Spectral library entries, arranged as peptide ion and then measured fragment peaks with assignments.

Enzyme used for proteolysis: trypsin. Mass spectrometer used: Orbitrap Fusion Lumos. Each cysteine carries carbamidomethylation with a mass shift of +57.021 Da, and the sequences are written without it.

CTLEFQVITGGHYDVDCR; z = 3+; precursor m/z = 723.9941
1179.482 / 100 y(10)
335.149 / 84 y(2)
1292.566 / 70 y(11)
1078.434 / 55 y(9)
1391.634 / 35 y(12)
262.085 / 33 b(2)
276.134 / 30 internal FQ
234.090 / 30 a(2)
827.334 / 26 y(6)
244.075 / 26 b(2)-H2O
357.158 / 24 b(3)-H2O
964.392 / 19 y(7)
549.245 / 19 y(4)
1021.412 / 16 y(8)
189.069 / 15
664.271 / 15 y(5)
171.076 / 15
387.166 / 15 internal EFQ-H2O
133.043 / 14 a(1)
1666.760 / 14 y(14)
1502.668 / 14 y(13)-NH3
405.176 / 13 internal EFQ
243.133 / 13 internal LE
120.081 / 10 Imm-F
375.205 / 10 internal FQV
215.139 / 9 internal TL
504.227 / 9
259.107 / 8
375.166 / 8 b(3)
153.066 / 8
143.081 / 6
228.134 / 6 internal QV
845.340 / 6
187.144 / 6 internal TL-CO
110.071 / 6 Imm-H
1795.801 / 6 y(15)
165.102 / 6
1908.898 / 6 y(16)
200.139 / 6 internal QV-CO
1519.693 / 6 y(13)
958.422 / 5
101.071 / 5 Imm-Q
450.176 / 5 y(3)
518.262 / 5 internal LEFQ
125.071 / 5
1777.797 / 4 y(15)-H2O
216.080 / 4
617.325 / 4
344.181 / 4 internal TLE
175.119 / 4 y(1)
185.164 / 4
390.203 / 4 internal LEF
231.112 / 3
161.037 / 3
744.307 / 3
1021.420 / 3
331.146 / 3
249.123 / 3
318.121 / 3 y(2)-NH3
172.042 / 3
353.159 / 3 internal TGGH
1057.494 / 3
843.397 / 3
217.063 / 3
Conf.: 0.99

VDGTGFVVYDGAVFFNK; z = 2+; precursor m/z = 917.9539
555.291 / 100 y(4)
1060.512 / 74 y(9)
1159.573 / 63 y(10)
261.155 / 47 y(2)
408.225 / 46 y(3)
782.420 / 41 y(7)
559.253 / 39 b(6)-H2O
120.081 / 35 Imm-F
1258.649 / 34 y(11)
702.392 / 29
654.368 / 28 y(5)
313.114 / 28
577.262 / 27 b(6)
129.102 / 25 y(1)-H2O
506.225 / 23
215.101 / 23 b(2)
272.123 / 22 b(3)
605.293 / 21
549.268 / 20 a(6)
658.323 / 20 b(7)-H2O
478.198 / 20
460.179 / 19
304.165 / 18 internal GFV
343.159 / 18 internal DGAV
432.185 / 17
897.456 / 17 y(8)
226.119 / 15
247.144 / 15 internal FV
407.156 / 15 internal YDGA
335.171 / 15
228.135 / 14 internal GAV
177.102 / 14 internal GF-CO
147.113 / 13 y(1)
363.165 / 13 internal GTGF
205.097 / 13 internal GF
244.092 / 13 internal DGA
898.444 / 12
295.144 / 12 internal FF
219.149 / 12 internal FV-CO
378.162 / 12
653.295 / 12
461.196 / 12
198.087 / 11
367.159 / 11
244.128 / 11 a(3)
391.199 / 11 y(3)-NH3
267.148 / 11 internal FF-CO
532.247 / 10
608.270 / 10
136.075 / 10 Imm-Y
450.199 / 10
328.150 / 10
531.255 / 9
331.125 / 9 internal DGTG
315.129 / 9
488.223 / 9
385.171 / 9
444.228 / 8
515.229 / 8
159.076 / 8 internal GT
462.236 / 7
475.218 / 7
178.213 / 7
752.357 / 7
Conf.: 0.99

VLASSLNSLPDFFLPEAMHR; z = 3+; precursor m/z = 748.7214
740.349 / 100 y(6)
1359.646 / 71 y(11)
185.165 / 25 a(2)
120.081 / 21 Imm-F
853.432 / 18 y(7)
213.159 / 17 b(2)
1000.501 / 13 y(8)
514.254 / 13 y(4)
1147.569 / 12 y(9)
213.087 / 9 internal PD
360.155 / 7 internal PDF
507.224 / 6 internal PDFF
643.295 / 6 y(5)
175.119 / 6 y(1)
315.166 / 5 internal SLN
1262.597 / 5 y(10)
620.308 / 5 internal PDFFL
867.481 / 4
479.226 / 4
723.320 / 4 y(6)-NH3
885.503 / 4 b(9)
297.155 / 4 internal SLN-H2O
592.307 / 4
1472.736 / 4 y(12)
754.409 / 3 b(8)-H2O
284.196 / 3 b(3)
312.176 / 3 y(2)
443.217 / 3 y(3)
332.160 / 3
542.256 / 2
173.128 / 2 internal SL-CO
202.082 / 2 internal NS
295.148 / 2 y(2)-NH3
504.319 / 2
384.187 / 2
199.107 / 2 internal PE-CO
228.096 / 2
402.195 / 2 internal SSLN
655.337 / 2
228.134 / 2 internal LN
298.139 / 2 internal PEA
270.145 / 2
772.415 / 2 b(8)
1559.767 / 2 y(13)
341.182 / 2
1342.615 / 2 y(11)-NH3
638.320 / 2
473.233 / 2
294.178 / 2
566.237 / 2 internal PEAMH
178.213 / 1
201.123 / 1 internal SL
525.235 / 1
602.308 / 1
227.102 / 1 internal PE
221.128 / 1
272.160 / 1 internal LAS
440.250 / 1 b(5)-H2O
656.326 / 1
553.335 / 1 b(6)-H2O
133.043 / 1
323.173 / 1
489.232 / 1
184.071 / 1 internal NS-H2O
Conf.: 0.99